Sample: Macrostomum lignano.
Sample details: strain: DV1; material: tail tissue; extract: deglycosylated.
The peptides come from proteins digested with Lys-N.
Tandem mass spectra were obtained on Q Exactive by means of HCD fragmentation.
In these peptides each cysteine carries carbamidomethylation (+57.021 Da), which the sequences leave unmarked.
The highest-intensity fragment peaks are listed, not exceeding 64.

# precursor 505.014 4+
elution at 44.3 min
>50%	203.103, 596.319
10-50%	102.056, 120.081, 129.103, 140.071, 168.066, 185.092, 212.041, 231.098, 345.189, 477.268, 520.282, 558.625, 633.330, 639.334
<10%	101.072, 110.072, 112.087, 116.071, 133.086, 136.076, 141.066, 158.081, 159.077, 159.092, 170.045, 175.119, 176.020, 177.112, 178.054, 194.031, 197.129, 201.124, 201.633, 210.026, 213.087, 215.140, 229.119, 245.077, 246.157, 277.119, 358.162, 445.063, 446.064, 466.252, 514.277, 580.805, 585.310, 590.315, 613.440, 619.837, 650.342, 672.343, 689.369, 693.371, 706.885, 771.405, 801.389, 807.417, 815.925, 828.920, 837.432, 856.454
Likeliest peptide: TELDELRTQLESAERAR - secure, 99%
Backbone bonds with an ion: 11 of 16
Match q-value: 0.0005
Neutral mass: 2016.027 Da
Order not shown by the fragments: L6-R7, T8-Q9, L10-E11, S12-E14
Ions assigned: 101.07 is imm Q, 102.06 is imm E, 112.09 is imm R-NH3, 141.07 is SA-H2O internal, 159.08 is SA internal, 175.12 is y(1), 201.12 is LD-CO internal, 201.63 is y(3)^2, 203.10 is a(2), 213.09 is b(2)-H2O, 229.12 is LD internal, 231.10 is b(2), 245.08 is DE internal, 246.16 is y(2), 345.19 is y(6)^2, 358.16 is ELD internal, 466.25 is y(8)^2, 477.27 is y(12)^3, 514.28 is y(4)-NH3, 520.28 is y(13)^3, 558.63 is y(14)^3, 580.81 is y(10)^2, 585.31 is y(5)-NH3, 596.32 is y(15)^3, 639.33 is y(16)^3, 650.34 is y(11)-NH3^2, 672.34 is y(6)-NH3, 689.37 is y(6), 706.89 is y(12)-NH3^2, 771.41 is y(13)-NH3^2, 801.39 is y(7)-NH3, 828.92 is y(14)-NH3^2, 837.43 is y(14)^2